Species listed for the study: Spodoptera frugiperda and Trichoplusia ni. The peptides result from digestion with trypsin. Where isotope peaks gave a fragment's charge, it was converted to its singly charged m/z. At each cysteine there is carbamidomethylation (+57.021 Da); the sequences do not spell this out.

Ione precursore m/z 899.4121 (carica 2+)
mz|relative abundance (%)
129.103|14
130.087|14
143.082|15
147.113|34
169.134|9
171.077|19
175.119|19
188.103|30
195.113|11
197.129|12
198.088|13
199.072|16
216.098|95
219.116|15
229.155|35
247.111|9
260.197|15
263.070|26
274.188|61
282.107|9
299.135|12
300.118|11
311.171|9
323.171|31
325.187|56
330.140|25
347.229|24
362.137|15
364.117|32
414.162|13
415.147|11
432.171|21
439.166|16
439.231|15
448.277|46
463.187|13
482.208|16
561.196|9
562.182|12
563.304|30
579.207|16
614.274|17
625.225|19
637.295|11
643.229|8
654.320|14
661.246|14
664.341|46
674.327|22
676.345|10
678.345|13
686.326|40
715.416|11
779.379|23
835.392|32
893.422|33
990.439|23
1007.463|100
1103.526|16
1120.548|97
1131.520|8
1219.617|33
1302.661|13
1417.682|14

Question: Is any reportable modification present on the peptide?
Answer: Yes. The peptide carries the following: oxidation on M5.

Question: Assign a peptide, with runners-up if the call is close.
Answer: NTTDM[Oxidation]VINNTDDTSIK
Probability: 0.99

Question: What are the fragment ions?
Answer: y1 147.113 | y2 260.197 | y3 347.229 | y4 448.277 | y5 563.304 | y7 779.379 | y8 893.422 | y9 1007.463 | y10 1120.548 | y11 1219.617 | b2 216.098 | b4 432.171 | b5 579.207 | y1-H2O 129.103 | y1-NH3 130.087 | y9-NH3 990.439 | y10-NH3 1103.526 | y12-CH4SO 1302.661 | y13-CH4SO 1417.682 | b2-H2O 198.088 | b2-NH3 199.072 | b3-H2O 299.135 | b3-NH3 300.118 | b4-H2O 414.162 | b4-NH3 415.147 | b5-H2O 561.196 | b5-NH3 562.182 | b6-CH4SO 614.274 | b6-NH3 661.246 | a2 188.103 | int. M[Oxidation]V-CO 219.116 | int. M[Oxidation]V 247.111 | int. DM[Oxidation] 263.070 | int. NNT 330.140 | int. DM[Oxidation]V 362.137 | int. TDM[Oxidation] 364.117 | int. TDM[Oxidation]V 463.187

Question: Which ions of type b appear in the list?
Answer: b2, b4 and b5.

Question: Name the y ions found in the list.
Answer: y1, y2, y3, y4, y5, y7, y8, y9, y10 and y11.

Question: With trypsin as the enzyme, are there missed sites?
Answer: None.